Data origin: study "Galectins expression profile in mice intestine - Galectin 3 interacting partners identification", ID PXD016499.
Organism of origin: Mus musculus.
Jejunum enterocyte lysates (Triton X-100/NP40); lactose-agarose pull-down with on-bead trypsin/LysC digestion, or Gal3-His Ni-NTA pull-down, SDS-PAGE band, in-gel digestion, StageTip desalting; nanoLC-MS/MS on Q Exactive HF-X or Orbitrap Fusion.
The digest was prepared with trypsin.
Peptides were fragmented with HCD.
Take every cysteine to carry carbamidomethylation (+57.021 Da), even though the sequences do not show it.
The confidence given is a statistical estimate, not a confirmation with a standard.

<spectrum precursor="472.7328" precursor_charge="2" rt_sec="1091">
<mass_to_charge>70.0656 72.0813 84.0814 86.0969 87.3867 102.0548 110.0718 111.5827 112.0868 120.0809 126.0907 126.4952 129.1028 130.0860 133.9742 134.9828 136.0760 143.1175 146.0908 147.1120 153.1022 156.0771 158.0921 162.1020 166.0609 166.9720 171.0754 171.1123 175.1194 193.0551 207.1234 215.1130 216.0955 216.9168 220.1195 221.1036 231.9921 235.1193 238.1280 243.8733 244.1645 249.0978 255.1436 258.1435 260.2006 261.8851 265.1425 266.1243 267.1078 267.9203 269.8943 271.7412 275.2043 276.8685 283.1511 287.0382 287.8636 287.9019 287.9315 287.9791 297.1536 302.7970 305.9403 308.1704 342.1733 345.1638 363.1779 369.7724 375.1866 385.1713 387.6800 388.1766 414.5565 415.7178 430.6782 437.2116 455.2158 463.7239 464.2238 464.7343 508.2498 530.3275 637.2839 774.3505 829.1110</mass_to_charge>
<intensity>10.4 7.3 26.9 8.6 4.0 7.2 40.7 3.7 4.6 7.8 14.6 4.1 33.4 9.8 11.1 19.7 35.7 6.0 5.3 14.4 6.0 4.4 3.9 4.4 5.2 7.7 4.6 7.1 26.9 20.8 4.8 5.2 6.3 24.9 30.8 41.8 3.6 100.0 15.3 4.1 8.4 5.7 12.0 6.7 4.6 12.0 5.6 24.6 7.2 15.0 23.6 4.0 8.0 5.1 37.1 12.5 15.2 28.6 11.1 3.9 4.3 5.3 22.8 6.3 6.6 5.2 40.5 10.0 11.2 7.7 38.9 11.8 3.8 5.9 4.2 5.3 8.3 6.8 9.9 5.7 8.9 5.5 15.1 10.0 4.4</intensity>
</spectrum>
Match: unidentified
Measured neutral mass: 943.451 Da